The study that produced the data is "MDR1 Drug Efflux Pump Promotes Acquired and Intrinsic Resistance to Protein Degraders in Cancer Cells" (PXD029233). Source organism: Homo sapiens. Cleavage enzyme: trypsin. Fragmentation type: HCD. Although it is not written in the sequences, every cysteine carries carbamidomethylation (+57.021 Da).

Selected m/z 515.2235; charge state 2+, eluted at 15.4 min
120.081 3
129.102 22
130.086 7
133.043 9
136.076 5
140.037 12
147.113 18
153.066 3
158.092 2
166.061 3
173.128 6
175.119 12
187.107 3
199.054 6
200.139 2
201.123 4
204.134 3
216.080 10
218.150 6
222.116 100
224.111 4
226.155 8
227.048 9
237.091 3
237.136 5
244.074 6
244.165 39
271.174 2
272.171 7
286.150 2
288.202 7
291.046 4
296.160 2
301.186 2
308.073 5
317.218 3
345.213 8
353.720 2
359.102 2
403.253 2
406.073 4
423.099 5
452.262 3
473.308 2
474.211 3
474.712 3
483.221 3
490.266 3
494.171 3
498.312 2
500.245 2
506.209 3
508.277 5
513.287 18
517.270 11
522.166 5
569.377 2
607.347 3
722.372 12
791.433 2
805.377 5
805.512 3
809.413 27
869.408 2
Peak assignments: 147.113 -> y1 +K | 244.165 -> y2 +P | 345.213 -> y3 +T | 508.277 -> y4 +Y | 607.347 -> y5 +V | 722.372 -> y6 +D | 869.408 -> y7 +M[Oxidation] | 308.073 -> b2 +CM[Oxidation] | 423.099 -> b3 +D | 522.166 -> b4 +V | 129.102 -> y1-H2O | 130.086 -> y1-NH3 | 226.155 -> y2-H2O | 490.266 -> y4-H2O | 244.074 -> b2-CH4SO | 359.102 -> b3-CH4SO | 133.043 -> a1 | 494.171 -> a4 | 483.221 -> parent-CH4SO++ | 136.076 -> immonium Y
ID: CM[Oxidation]DVYTPK
Assignment confidence: almost certain
Next best: n/a
Formula: C43H68N10O15S2
Theoretical neutral mass: 1028.4307 Da
Bond coverage: 7 of 7
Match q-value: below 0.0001
Organism: Homo sapiens
Observed mass: 1028.432 Da
Residues whose order the peaks leave open: none